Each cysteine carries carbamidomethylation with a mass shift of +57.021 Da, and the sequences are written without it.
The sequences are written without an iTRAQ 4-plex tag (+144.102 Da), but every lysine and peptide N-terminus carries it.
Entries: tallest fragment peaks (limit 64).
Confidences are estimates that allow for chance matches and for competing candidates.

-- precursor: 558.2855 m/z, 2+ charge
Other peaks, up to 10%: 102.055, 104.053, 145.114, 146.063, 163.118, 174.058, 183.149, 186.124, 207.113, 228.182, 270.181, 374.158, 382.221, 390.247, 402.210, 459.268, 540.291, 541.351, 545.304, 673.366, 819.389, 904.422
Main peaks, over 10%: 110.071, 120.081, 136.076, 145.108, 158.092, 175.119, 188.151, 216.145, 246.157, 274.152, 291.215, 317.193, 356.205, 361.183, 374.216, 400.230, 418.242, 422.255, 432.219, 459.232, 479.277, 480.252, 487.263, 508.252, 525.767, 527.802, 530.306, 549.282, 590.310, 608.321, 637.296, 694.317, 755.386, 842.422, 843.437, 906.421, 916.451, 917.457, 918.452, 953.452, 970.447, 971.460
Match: ESFEGMK 99%
Modifications: only the fixed ones | Elemental formula: C43[13C]6H78N10[15N]2O15S | Intensity explained: 44% | Backbone bonds with an ion: 6 of 6 | Species: Mus musculus | Stretches of unproven order: none
Peak identities: 102.055 E immonium; 104.053 M immonium; 120.081 F immonium; 145.108 cleaved tag; 246.157 a1; 274.152 b1; 291.215 y1; 361.183 b2; 422.255 y2; 479.277 y3; 508.252 b3; 549.282 precursor-H2O++; 590.310 y4-H2O; 608.321 y4; 637.296 b4; 694.317 b5; 755.386 y5; 842.422 y6

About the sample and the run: Sample species: Mus musculus. The sample: material: sperm; itraq mix: Cmtm4 knockout and wild type. Digestion of the proteins employed trypsin. Instrument | Q Exactive.